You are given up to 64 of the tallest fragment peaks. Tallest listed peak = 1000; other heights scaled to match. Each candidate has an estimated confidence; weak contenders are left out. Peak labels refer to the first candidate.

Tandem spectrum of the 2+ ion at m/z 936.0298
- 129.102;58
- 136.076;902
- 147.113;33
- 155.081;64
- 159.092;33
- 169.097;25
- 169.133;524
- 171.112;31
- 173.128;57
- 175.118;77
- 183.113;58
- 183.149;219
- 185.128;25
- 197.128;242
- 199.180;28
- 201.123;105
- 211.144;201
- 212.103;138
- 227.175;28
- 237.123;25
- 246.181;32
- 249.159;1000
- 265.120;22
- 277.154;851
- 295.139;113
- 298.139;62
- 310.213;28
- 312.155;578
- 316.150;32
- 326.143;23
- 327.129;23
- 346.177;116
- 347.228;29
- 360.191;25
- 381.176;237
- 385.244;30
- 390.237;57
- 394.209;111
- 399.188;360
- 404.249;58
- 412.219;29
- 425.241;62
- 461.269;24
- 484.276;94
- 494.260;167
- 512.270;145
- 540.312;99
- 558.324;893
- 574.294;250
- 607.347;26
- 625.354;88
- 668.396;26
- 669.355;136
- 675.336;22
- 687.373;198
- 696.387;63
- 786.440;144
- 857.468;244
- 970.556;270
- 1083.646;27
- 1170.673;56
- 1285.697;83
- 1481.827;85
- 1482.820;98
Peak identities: y_1-H2O at 129.102 | immonium Y at 136.076 | y_1 at 147.113 | int PG at 155.081 | int PV-CO at 169.133 | int AV at 171.112 | int SI-CO at 173.128 | int SI-H2O at 183.113 | int LP-CO at 183.149 | int IA at 185.128 | int PV at 197.128 | int LL-CO at 199.180 | int SI at 201.123 | int LP at 211.144 | int PGG at 212.103 | int LL at 227.175 | y_2 at 246.181 | a_2 at 249.159 | b_2 at 277.154 | int DSI-H2O at 298.139 | int LPV at 310.213 | int PVD at 312.155 | int DSI at 316.150 | y_3 at 347.228 | int SIIA at 385.244 | b_3 at 390.237 | int PVDS at 399.188 | y_4 at 404.249 | int PGGTV at 412.219 | int LPVD at 425.241 | y_5 at 461.269 | int PVDSI at 512.270 | y_6-H2O at 540.312 | y_6 at 558.324 | int PVDSII at 625.354 | y_7-H2O at 669.355 | y_7 at 687.373 | y_8 at 786.440 | y_9 at 857.468 | y_10 at 970.556 | y_11 at 1083.646 | y_12 at 1170.673 | y_13 at 1285.697 | y_15 at 1481.827 | y_15+i at 1482.820
Suggested sequence: YLLPVDSIIAVEPGGTVK
Reliability: 0.99
Backbone bonds with an ion: 15 of 17; Protein: DNA-directed RNA polymerase subunit beta' (rpoC, A0ABX6EFV5); Protein positions: 1093-1110

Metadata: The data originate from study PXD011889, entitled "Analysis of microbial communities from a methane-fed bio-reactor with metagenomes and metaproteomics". Sample details: organism: bioreactor microbial community (Methylocystis, Pseudoxanthomonas, Meiothermus); treatment: methane with selenate as electron acceptor. Digestion was done with trypsin. Instrument used: Q Exactive Plus. Fragmentation used: HCD.